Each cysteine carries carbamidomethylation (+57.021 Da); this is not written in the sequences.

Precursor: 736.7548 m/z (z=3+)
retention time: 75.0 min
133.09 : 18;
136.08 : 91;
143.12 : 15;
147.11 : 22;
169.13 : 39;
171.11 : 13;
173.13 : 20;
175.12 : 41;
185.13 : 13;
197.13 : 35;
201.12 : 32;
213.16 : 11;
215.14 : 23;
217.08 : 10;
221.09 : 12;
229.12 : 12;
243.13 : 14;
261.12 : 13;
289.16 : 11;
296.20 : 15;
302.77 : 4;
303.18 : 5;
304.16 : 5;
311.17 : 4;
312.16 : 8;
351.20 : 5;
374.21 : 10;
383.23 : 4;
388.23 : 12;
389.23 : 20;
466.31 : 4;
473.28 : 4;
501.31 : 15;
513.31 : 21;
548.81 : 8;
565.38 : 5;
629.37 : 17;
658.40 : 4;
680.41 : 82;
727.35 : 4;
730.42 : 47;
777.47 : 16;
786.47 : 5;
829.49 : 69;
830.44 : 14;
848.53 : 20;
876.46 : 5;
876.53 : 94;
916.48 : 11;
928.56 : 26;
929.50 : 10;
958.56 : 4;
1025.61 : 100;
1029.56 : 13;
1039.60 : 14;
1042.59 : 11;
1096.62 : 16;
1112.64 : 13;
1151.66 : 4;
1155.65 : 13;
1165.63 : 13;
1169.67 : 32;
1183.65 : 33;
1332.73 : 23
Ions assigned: y1 = 175.12 | y2 = 289.16 | y3 = 388.23 | y4 = 501.31 | y5 = 629.37 | y6 = 730.42 | y7 = 829.49 | y8 = 928.56 | y9 = 1025.61 | y9++ = 513.31 | y10 = 1112.64 | y11 = 1169.67 | y12 = 1332.73 | b4 = 466.31 | b5 = 565.38 | b6 = 680.41 | b7 = 777.47 | b7++ = 389.23 | b8 = 876.53 | b9 = 1039.60 | b10 = 1096.62 | b10++ = 548.81 | b11 = 1183.65 | y11-H2O = 1151.66 | b11-H2O = 1165.63 | a8 = 848.53 | a11 = 1155.65 | PV-CO internal = 169.13 | VT-CO internal = 173.13 | PV internal = 197.13 | VT internal = 201.12 | LV internal = 213.16 | YG internal = 221.09 | PVV internal = 296.20 | VDP internal = 312.16 | SPVV internal = 383.23 | Imm-Y = 136.08
Leading candidate: RPLVVDPVYGSPVVTQLVNR
Probability: 99%
PTMs: none
Monoisotopic mass: 2207.2426 Da
Precursor error: -0.0 ppm
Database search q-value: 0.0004
Measured neutral mass: 2207.243 Da
Stretches of unproven order: R1-V4

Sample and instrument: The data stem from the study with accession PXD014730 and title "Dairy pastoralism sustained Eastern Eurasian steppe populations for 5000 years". The sample: organism: Homo sapiens (ancient); material: dental calculus; extract: demineralized, SP3 protein extraction. The proteins were cleaved with trypsin. Mass spectrometer used: Q Exactive.